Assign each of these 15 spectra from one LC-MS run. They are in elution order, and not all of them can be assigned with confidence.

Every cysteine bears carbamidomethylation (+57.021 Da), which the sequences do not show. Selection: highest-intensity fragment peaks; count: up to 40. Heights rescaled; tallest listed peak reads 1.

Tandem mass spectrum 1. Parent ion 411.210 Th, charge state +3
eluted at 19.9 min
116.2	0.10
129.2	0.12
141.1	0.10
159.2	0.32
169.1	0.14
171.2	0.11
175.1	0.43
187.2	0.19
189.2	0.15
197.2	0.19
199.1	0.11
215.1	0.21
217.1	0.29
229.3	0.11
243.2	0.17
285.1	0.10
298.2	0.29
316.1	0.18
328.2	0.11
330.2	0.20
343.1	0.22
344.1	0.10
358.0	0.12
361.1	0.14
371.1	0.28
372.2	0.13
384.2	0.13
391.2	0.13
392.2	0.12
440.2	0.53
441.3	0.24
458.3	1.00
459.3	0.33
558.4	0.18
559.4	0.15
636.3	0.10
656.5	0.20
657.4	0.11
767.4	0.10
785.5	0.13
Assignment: VSELEDTPSVR
Probability: 99%
Other contenders: none in contention
Modified residues: none; Explained intensity: 45%; Species: Methylorubrum extorquens; Residues whose order the peaks leave open: V1-S2, L4-T7, S9-V10
Fragment assignments: a2 (159.2); b2-H2O (169.1); y1 (175.1); b2 (187.2); b3-H2O (298.2); b3 (316.1); b6-H2O²⁺ (328.2); y3 (361.1); y4-H2O (440.2); y4 (458.3); y4 iso1 (459.3)

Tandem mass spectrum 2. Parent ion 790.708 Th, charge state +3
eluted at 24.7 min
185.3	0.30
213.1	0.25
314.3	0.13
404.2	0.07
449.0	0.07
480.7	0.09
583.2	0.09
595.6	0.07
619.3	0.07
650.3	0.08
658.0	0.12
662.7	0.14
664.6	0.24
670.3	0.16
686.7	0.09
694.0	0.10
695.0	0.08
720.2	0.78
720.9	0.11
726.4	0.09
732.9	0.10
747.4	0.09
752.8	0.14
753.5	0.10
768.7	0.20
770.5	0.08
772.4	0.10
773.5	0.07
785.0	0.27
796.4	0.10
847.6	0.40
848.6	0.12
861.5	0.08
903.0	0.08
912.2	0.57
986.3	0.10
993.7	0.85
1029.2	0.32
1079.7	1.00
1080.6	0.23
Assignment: IVTAYESAAHGEGESDRNPNPR
Probability: 90%
Other contenders: none in contention
Modified residues: none; Explained intensity: 70%; Residues whose order the peaks leave open: I1-V2, S7-A8, A9-H10, G11-R22
Fragment assignments: a2 (185.3); b2 (213.1); b3 (314.3); b19³⁺ or y18³⁺ (662.7); y12²⁺ (664.6); y19³⁺ (686.7); y20³⁺ (720.2); y13²⁺ or b21³⁺ (732.9); y14²⁺ (768.7); prec-H2O³⁺ (785.0); y16²⁺ (847.6); y17-H2O²⁺ (903.0); y17²⁺ (912.2); y18²⁺ (993.7); y19²⁺ (1029.2); y20²⁺ (1079.7)

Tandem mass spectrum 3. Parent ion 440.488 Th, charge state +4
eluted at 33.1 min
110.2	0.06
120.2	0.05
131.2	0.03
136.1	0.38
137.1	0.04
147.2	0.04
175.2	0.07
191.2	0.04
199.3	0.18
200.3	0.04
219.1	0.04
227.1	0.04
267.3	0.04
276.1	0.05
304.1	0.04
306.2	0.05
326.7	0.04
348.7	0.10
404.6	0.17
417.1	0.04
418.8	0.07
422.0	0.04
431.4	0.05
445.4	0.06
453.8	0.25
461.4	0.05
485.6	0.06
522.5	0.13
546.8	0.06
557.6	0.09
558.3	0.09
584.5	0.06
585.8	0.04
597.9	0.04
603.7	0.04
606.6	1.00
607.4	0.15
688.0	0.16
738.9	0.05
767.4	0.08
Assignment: IIGTYPAHPFRETTR
Probability: 99%
Other contenders: none in contention
Modified residues: none; Explained intensity: 66%; Residues whose order the peaks leave open: G3-T4, P9-T13
Fragment assignments: imm. H (110.2); imm. F (120.2); imm. Y (136.1); y1 (175.2); a2 (199.3); b2 (227.1); y2 (276.1); y8³⁺ (348.7); y10³⁺ (404.6); y7²⁺ (453.8); y8²⁺ (522.5); y9²⁺ (557.6); y10²⁺ (606.6); y11²⁺ (688.0)

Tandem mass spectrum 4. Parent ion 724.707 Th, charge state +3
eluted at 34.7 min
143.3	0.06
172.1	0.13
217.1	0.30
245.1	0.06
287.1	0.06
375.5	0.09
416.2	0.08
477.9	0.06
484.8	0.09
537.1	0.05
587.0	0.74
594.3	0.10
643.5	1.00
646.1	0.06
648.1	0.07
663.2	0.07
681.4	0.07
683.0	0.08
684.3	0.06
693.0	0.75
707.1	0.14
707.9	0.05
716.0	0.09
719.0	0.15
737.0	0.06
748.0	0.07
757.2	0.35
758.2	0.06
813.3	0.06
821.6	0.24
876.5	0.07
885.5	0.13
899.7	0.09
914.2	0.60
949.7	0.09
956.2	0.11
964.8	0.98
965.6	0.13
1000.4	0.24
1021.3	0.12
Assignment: MITGQEKPDGGRIEVGETVR
Probability: 99%
Other contenders: none in contention
Modified residues: none; Explained intensity: 76%; Species: Methylorubrum extorquens; Residues whose order the peaks leave open: G4-Q5, E6-K7, P8-D9, G10-E17, T18-R20
Fragment assignments: a2 (217.1); b2 (245.1); y3 (375.5); y11²⁺ (587.0); y18³⁺ (643.5); y13²⁺ (693.0); prec-H2O³⁺ (719.0); y14²⁺ or b14²⁺ (757.2); y15²⁺ (821.6); y16-H2O²⁺ (876.5); b8 or y16²⁺ (885.5); b17²⁺ (899.7); y17²⁺ (914.2); y18²⁺ (964.8); b9 (1000.4); y19²⁺ (1021.3)

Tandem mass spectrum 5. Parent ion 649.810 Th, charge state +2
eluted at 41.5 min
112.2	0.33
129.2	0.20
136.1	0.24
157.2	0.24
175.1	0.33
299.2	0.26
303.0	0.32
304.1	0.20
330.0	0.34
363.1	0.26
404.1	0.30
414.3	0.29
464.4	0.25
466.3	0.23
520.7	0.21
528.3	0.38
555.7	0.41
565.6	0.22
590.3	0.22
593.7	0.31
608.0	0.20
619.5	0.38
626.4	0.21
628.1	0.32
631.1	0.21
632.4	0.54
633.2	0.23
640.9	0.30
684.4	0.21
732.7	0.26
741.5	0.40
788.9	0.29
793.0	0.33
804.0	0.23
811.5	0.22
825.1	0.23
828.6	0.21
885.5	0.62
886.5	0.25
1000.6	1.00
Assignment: LGQDGSGFAYAGR
Probability: 99%
Other contenders: none in contention
Modified residues: none; Explained intensity: 42%; Species: Methylorubrum extorquens; Residues whose order the peaks leave open: G2-Q3, F8-A9, Y10-G12
Fragment assignments: imm. Y (136.1); y1-H2O (157.2); y1 (175.1); b3 (299.2); b4 (414.3); y4 (466.3); y12²⁺ (593.7); prec-H2O²⁺ (640.9); y6 (684.4); y7 (741.5); y8-NH3 (811.5); y8 (828.6); y9 (885.5); y9 iso1 (886.5); y10 (1000.6)

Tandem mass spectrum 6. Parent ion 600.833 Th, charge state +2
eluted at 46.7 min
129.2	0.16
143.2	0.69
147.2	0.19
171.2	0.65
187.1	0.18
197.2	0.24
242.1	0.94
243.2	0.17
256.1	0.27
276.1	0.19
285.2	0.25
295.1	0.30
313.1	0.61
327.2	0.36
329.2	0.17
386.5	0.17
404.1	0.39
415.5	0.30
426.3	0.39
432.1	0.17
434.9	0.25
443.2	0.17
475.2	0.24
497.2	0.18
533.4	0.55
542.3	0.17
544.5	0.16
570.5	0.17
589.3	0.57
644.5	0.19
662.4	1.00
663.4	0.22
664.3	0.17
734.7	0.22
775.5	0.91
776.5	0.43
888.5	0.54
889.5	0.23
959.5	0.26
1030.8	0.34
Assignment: AVAALIEEGTAR
Probability: 99%
Other contenders: none in contention
Modified residues: none; Explained intensity: 62%; Residues whose order the peaks leave open: A1-V2, G9-R12
Fragment assignments: a2 (143.2); b2 (171.2); b3 (242.1); a4 (285.2); b4 (313.1); y3-H2O (329.2); y4 (404.1); b5 (426.3); y5 (533.4); y6 (662.4); y6 iso1 (663.4); y7 (775.5); y7 iso1 (776.5); y8 (888.5); y8 iso1 (889.5); y9 (959.5); y10 (1030.8)

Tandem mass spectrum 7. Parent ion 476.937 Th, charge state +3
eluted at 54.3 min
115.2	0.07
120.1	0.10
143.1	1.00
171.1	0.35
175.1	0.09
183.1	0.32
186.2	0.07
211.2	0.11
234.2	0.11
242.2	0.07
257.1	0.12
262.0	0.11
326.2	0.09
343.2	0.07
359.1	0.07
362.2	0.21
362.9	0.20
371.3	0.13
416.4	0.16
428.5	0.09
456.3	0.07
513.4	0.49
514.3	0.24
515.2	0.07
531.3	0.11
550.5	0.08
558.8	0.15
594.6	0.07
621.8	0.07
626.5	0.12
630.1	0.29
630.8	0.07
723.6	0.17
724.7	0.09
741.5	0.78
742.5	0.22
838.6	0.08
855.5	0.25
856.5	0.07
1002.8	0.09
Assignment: AVAANFNPLDLKR
Probability: 99%
Other contenders: none in contention
Modified residues: none; Explained intensity: 62%; Species: Methylorubrum extorquens; Residues whose order the peaks leave open: A1-V2, N5-F6, P8-L9, L11-K12
Fragment assignments: imm. F (120.1); a2 (143.1); b2 (171.1); y1 (175.1); b3 (242.2); y6²⁺ (371.3); y3 (416.4); y7²⁺ (428.5); y4-H2O (513.4); y4 (531.3); y9²⁺ (558.8); y10²⁺ (594.6); y11²⁺ (630.1); y6 (741.5); y6 iso1 (742.5); y7 (855.5); y7 iso1 (856.5)

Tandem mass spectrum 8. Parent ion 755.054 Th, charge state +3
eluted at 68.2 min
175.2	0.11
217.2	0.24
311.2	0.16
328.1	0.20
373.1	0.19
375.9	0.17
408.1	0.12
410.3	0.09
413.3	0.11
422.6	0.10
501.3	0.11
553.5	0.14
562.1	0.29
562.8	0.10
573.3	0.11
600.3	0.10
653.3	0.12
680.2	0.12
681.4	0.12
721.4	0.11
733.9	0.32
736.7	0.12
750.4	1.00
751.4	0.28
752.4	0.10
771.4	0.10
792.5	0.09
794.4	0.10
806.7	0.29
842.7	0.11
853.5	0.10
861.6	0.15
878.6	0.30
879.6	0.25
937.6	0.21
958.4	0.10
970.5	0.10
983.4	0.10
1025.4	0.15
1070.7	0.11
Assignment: VGSISVNNAQGNPFQPTITYR
Probability: 90%
Other contenders: none in contention
Modified residues: none; Explained intensity: 40%; Residues whose order the peaks leave open: V1-N8, G11-P13, T17-Y20
Fragment assignments: y1 (175.2); y6²⁺ (375.9); y9²⁺ or b12-H2O²⁺ (562.1); y5 (653.3); y6 (750.4); y6 iso1 (751.4); b8 (771.4); b9 (842.7); y7 (878.6); b10 (970.5); y8 (1025.4)

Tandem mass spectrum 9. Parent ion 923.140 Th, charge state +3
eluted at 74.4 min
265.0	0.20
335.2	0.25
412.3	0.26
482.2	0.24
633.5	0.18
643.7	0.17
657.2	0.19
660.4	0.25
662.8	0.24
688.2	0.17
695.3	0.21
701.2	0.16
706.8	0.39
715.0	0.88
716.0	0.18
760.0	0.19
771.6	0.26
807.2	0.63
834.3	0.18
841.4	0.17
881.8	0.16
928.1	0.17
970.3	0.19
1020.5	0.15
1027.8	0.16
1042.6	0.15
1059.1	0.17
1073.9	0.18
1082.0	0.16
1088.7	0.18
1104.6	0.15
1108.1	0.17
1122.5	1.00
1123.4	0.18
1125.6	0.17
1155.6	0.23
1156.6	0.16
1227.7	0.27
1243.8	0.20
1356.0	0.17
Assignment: NPAELPHRELGVDIALECTGIFTSK
Probability: 90%
Other contenders: none in contention
Modified residues: only the fixed ones; Explained intensity: 49%; Residues whose order the peaks leave open: N1-E4, H7-V12, C18-I21, T23-K25
Fragment assignments: b3-H2O (265.0); y3 (335.2); b4 (412.3); y4 (482.2); b12²⁺ (657.2); b13²⁺ (715.0); b14²⁺ (771.6); b15²⁺ (807.2); b17²⁺ (928.1); y9 (1042.6); y19²⁺ (1073.9); y20²⁺ (1122.5); y10 (1155.6); y10 iso1 (1156.6)

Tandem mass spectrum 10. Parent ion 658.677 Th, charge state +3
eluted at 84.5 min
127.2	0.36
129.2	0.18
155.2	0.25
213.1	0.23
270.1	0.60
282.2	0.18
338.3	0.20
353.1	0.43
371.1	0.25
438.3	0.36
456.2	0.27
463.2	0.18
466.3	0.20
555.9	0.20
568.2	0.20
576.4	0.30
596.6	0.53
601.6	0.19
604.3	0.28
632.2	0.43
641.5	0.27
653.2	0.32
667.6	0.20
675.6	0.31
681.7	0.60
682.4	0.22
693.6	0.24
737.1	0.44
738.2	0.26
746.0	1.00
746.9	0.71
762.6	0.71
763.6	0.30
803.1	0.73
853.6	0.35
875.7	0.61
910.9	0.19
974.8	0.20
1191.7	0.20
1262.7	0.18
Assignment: GPDTIEVAGCVLSVLCKR
Probability: 99%
Other contenders: none in contention
Modified residues: only the fixed ones; Explained intensity: 66%; Residues whose order the peaks leave open: G1-P2, C16-R18
Fragment assignments: a2 (127.2); b2 (155.2); b3 (270.1); y5²⁺ (338.3); b4-H2O (353.1); b4 (371.1); y7²⁺ (438.3); a5 (456.2); y3 (463.2); b5-H2O (466.3); y9²⁺ (568.2); y4 (576.4); y10²⁺ (596.6); y11²⁺ (632.2); b13-H2O²⁺ (641.5); y5 (675.6); y12²⁺ (681.7); y13²⁺ (746.0); y6 (762.6); y6 iso1 (763.6); y7 (875.7); y16²⁺ (910.9); y8 (974.8); y10 (1191.7); y11 (1262.7)

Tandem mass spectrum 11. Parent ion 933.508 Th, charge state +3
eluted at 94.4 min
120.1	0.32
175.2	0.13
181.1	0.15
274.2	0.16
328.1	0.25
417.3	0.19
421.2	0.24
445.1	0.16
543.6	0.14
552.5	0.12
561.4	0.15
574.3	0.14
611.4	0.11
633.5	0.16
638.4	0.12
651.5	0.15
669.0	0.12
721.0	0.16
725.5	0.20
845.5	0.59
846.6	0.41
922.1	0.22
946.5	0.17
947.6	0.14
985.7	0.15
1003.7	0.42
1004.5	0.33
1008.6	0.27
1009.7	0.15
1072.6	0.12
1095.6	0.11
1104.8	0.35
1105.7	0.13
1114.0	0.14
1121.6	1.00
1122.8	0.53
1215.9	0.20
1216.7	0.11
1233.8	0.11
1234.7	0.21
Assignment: GTLIAGSHGTLLPTFVETGTPDLVFVR
Probability: 90%
Other contenders: none in contention
Modified residues: none; Explained intensity: 66%; Species: Methylorubrum extorquens; Residues whose order the peaks leave open: G1-L11, P13-V16, P21-D22, L23-V24
Fragment assignments: imm. F (120.1); y1 (175.2); y2 (274.2); y3 (421.2); b12²⁺ (561.4); y5 (633.5); b14-H2O²⁺ (651.5); y7 (845.5); y7 iso1 (846.6); y8 (946.5); y9-H2O (985.7); y9 (1003.7); y9 iso1 (1004.5); b11 (1008.6); b11 iso1 (1009.7); y10 (1104.8); y10 iso1 (1105.7); b12 (1121.6); b12 iso1 (1122.8); y11 (1233.8)

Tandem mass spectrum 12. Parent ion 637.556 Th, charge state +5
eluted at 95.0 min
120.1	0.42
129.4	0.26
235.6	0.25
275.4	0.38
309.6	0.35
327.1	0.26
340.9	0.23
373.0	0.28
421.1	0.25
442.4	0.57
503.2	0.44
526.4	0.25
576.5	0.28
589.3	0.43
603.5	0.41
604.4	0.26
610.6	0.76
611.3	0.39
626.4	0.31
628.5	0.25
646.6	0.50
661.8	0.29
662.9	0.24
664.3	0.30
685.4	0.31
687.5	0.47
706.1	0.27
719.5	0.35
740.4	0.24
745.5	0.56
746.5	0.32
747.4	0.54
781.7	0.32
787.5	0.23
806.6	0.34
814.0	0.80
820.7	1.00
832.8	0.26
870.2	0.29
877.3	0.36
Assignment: FKTVVAVPPSNEVDIFAHDLGFIAILDKK
Probability: 90%
Other contenders: none in contention
Modified residues: none; Explained intensity: 30%; Species: Methylorubrum extorquens; Residues whose order the peaks leave open: F1-A6, P9-I23, A24-I25, L26-D27
Fragment assignments: imm. F (120.1); y2 (275.4); y4 (503.2); b6-H2O (628.5); b6 (646.6); y6 (687.5); b7 (745.5); b7 iso1 (746.5); y21³⁺ (781.7); y22³⁺ (814.0)

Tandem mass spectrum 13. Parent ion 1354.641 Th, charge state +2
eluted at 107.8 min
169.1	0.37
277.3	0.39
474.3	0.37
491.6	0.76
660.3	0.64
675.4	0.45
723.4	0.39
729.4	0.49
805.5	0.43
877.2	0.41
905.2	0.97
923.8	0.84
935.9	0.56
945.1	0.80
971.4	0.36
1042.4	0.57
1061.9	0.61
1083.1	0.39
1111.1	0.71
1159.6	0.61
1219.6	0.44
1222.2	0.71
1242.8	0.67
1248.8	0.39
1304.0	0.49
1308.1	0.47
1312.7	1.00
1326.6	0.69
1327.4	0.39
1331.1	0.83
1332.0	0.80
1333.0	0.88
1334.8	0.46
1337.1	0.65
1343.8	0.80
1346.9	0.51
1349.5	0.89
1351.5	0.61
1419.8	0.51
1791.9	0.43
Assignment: VSATDWVEDGWTLDETVELACALK
Probability: 60%
Other contenders: none in contention
Fragment assignments: b2-H2O (169.1); b5 (474.3); b6 (660.3); y6 (675.4); b10-H2O (1042.4); y11 (1248.8)

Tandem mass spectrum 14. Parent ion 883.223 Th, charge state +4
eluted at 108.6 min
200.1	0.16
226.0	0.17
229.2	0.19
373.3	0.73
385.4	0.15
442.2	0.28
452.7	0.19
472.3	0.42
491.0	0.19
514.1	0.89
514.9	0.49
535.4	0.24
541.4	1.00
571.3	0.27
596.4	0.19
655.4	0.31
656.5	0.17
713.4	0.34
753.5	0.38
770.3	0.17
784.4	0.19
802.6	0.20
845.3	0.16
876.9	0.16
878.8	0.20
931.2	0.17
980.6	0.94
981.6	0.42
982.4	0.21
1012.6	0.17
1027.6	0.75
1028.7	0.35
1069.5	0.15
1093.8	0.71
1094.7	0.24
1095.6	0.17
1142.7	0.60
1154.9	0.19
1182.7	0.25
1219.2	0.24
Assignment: AAGLALQQAGVIPASTDVAAAVEGLIDPQFNPAPTR
Probability: 90%
Other contenders: none in contention
Modified residues: none; Explained intensity: 59%; Residues whose order the peaks leave open: A1-G3, L4-Q8, A9-V11, P13-E23, G24-I26, P28-Q29, P32-A33, P34-R36
Fragment assignments: b3 (200.1); y3 (373.3); b11²⁺ (491.0); y5 (541.4); y6 (655.4); y6 iso1 (656.5); y13²⁺ (713.4); b8 (753.5); y7 (802.6); prec-H2O⁴⁺ (878.8); b11 (980.6); b11 iso1 (981.6); y9 (1027.6); y9 iso1 (1028.7); b12 (1093.8); b12 iso1 (1094.7); y10 (1142.7); y24²⁺ (1219.2)

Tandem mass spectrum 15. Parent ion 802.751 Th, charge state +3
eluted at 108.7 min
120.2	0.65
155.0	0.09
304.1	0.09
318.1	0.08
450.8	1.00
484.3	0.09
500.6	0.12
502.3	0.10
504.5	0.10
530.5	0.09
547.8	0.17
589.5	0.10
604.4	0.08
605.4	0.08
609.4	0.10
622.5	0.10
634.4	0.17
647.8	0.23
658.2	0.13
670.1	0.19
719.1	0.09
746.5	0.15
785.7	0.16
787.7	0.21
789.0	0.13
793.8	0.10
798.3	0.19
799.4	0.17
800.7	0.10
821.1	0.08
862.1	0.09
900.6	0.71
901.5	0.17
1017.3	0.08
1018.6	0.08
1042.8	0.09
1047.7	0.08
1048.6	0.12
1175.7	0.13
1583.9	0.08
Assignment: FGLPVLAFVDTAGAFPGIEAEER
Probability: 90%
Other contenders: none in contention
Modified residues: none; Explained intensity: 51%; Species: Methylorubrum extorquens; Residues whose order the peaks leave open: F1-L3, P4-D10, T11-A12, G13-A14, P16-G17, I18-E19, A20-E21, E22-R23
Fragment assignments: imm. F (120.2); y2 (304.1); b3 (318.1); y8²⁺ (450.8); y4 (504.5); b10²⁺ (530.5); b6-H2O (609.4); y6 (746.5); b16-H2O²⁺ (793.8); y8 (900.6); y8 iso1 (901.5); y9 (1047.7); y11 (1175.7)

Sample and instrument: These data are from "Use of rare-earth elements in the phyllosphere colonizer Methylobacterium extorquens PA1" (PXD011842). organism=Methylorubrum extorquens PA1. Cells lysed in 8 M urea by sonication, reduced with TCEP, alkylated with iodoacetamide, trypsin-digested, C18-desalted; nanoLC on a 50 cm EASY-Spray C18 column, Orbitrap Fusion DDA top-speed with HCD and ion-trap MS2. Sample details: strain: PA1; material: bacterial cells. Digestion enzyme: trypsin. Fragmentation by HCD; spectra measured on Orbitrap Fusion. Fragment tolerance: 0.5 m/z.